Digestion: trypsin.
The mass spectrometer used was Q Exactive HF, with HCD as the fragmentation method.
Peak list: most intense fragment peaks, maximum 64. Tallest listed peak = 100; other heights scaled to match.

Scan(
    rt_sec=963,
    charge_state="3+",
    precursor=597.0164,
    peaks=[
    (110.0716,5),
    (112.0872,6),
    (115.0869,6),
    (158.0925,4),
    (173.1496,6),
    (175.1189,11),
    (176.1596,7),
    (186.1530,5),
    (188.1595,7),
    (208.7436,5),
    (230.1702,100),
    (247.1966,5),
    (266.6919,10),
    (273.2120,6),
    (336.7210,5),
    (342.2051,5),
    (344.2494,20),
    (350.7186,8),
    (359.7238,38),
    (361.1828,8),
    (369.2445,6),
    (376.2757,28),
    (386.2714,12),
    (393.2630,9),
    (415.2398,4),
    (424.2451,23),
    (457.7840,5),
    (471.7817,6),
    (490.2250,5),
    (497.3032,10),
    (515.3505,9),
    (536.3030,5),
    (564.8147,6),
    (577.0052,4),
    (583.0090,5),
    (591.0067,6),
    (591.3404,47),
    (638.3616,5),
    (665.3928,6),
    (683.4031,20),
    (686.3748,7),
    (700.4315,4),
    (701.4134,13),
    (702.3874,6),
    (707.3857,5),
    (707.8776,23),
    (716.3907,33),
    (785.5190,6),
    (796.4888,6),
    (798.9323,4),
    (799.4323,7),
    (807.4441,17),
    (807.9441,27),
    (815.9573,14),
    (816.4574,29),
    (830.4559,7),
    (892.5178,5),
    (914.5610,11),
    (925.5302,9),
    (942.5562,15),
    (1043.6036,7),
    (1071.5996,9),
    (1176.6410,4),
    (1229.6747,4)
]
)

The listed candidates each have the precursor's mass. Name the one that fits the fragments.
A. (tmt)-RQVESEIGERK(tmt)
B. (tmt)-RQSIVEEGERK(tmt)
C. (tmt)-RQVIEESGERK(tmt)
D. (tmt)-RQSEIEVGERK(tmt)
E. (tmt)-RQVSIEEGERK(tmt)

(tmt)-RQVSIEEGERK(tmt), choice E. Matched ions (b and y): 12 for A, 13 for B, 11 for C, 10 for D and 16 for E.

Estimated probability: 0.99
Annotated peaks: y1 at 376.2757, y2(2+) at 266.6919, y4(2+) at 359.7238, y5(2+) at 424.2451, y8 at 1176.6410, y9(2+) at 638.3616, y10(2+) at 702.3874, b1 at 386.2714, b4 at 700.4315, b4(2+) at 350.7186, b6 at 942.5562, b6(2+) at 471.7817, b7 at 1071.5996, b7(2+) at 536.3030, b8(2+) at 564.8147, b10(2+) at 707.3857, y2-NH3 at 515.3505, y4-NH3 at 701.4134, y5-NH3 at 830.4559, y5-H2O(2+) at 415.2398, b2-NH3 at 497.3032, b4-NH3 at 683.4031, b4-NH3(2+) at 342.2051, b5-NH3 at 796.4888, b6-NH3 at 925.5302, a6 at 914.5610, a7 at 1043.6036, p-H2O(3+) at 591.0067, p-NH3(3+) at 591.3404, immonium R-NH3 at 112.0872, tag ion at 230.1702